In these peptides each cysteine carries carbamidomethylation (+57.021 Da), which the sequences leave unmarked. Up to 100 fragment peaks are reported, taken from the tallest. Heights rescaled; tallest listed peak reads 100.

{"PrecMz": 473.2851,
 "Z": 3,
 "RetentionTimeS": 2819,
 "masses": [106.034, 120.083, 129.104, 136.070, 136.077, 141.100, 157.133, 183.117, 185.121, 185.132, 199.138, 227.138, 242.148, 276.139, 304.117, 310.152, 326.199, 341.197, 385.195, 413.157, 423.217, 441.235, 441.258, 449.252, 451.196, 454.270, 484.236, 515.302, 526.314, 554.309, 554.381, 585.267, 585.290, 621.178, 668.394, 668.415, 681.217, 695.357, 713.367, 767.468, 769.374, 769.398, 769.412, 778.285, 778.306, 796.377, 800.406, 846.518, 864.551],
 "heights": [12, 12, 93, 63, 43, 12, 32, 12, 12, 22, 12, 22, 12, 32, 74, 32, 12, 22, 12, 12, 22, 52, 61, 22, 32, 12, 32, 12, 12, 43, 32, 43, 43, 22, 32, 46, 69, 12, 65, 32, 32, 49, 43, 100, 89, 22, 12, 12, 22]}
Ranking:
1) (+26)-VTVDIPVTLIHGK (85%)
2) another sequence or form (15%)
Share of listed intensity explained: 25% | Cleavages seen: 8 of 12 | Observed mass: 1416.833 Da
Fragment matches:
m/z 129.104: y1-H2O
m/z 199.138: a2
m/z 227.138: b2
m/z 326.199: b3
m/z 341.197: y3
m/z 423.217: b4-H2O
m/z 441.235: b4
m/z 454.270: y4
m/z 526.314: a5
m/z 554.309: b5
m/z 668.415: y6
m/z 767.468: y7
m/z 846.518: y8-H2O
m/z 864.551: y8

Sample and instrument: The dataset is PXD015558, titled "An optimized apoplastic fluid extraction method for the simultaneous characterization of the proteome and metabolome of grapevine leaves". The analysed material came from Vitis vinifera. The study optimises a vacuum-infiltration-centrifugation method to extract apoplastic fluid from grapevine leaves for simultaneous proteome and metabolome profiling. Two cultivars, Trincadeira and Regent, were sampled from clonal plants. Proteins were fractionated by 1D gel and digested in-gel. Apoplastic fluid from vacuum-infiltrated leaves; proteins precipitated with ammonium acetate in methanol, separated by 1D gel into two fractions, in-gel trypsin digestion; nanoLC425 Eksigent coupled to a TripleTOF 6600, search against NCBI Vitis vinifera. The sample: material: leaf apoplastic fluid; extract: apoplastic proteins, methanol/ammonium acetate precipitated, in-gel trypsin digest. The proteins had been digested by trypsin. Instrument: TripleTOF 6600.